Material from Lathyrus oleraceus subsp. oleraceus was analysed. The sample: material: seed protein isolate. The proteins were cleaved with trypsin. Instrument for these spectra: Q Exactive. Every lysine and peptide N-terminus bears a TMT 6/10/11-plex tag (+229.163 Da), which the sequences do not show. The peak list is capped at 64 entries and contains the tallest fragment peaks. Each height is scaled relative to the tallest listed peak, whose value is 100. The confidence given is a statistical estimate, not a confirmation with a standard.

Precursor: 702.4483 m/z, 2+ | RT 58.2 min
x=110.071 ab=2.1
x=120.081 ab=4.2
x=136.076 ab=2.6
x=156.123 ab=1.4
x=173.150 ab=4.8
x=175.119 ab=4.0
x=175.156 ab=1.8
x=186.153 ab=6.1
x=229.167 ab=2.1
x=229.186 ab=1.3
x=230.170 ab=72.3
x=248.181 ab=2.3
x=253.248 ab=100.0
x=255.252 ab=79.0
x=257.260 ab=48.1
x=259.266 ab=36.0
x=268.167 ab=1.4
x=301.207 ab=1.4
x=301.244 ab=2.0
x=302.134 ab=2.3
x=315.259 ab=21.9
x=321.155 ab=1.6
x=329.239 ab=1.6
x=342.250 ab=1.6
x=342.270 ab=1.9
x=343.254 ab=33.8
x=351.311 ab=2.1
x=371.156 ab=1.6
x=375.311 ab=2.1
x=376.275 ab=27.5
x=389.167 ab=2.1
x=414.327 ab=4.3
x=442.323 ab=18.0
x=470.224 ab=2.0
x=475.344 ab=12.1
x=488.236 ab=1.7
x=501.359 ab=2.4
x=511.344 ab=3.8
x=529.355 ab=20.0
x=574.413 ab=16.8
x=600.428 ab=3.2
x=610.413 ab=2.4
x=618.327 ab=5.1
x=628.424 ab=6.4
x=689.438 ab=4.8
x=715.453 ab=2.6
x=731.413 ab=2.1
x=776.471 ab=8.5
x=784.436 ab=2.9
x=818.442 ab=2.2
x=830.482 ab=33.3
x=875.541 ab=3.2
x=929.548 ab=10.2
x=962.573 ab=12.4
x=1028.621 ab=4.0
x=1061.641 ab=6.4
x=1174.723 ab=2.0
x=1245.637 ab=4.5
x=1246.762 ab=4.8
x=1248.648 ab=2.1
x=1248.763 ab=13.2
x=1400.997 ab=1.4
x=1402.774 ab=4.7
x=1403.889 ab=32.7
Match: LVSVSDVVK [99%]
PTMs: only the fixed ones | Molecular formula: C58[13C]8H116N12[15N]2O18 | Calculated mass: 1402.8801 Da
Labelled peaks: 230.170 is intact tag, 302.134 is internal VSD, 315.259 is a1, 343.254 is b1, 376.275 is y1, 389.167 is internal SVSD, 414.327 is a2, 442.323 is b2, 475.344 is y2, 501.359 is a3, 511.344 is b3-H2O, 529.355 is b3, 574.413 is y3, 600.428 is a4, 610.413 is b4-H2O, 628.424 is b4, 689.438 is y4, 715.453 is b5, 776.471 is y5, 830.482 is b6, 875.541 is y6, 929.548 is b7, 962.573 is y7, 1028.621 is b8, 1061.641 is y8, 1403.889 is p
Another precursor seems to contribute: VSSDLSVFYR (2+), giving 175.119 is y1, 618.327 is b4, 731.413 is b5, 784.436 is y6, 818.442 is b6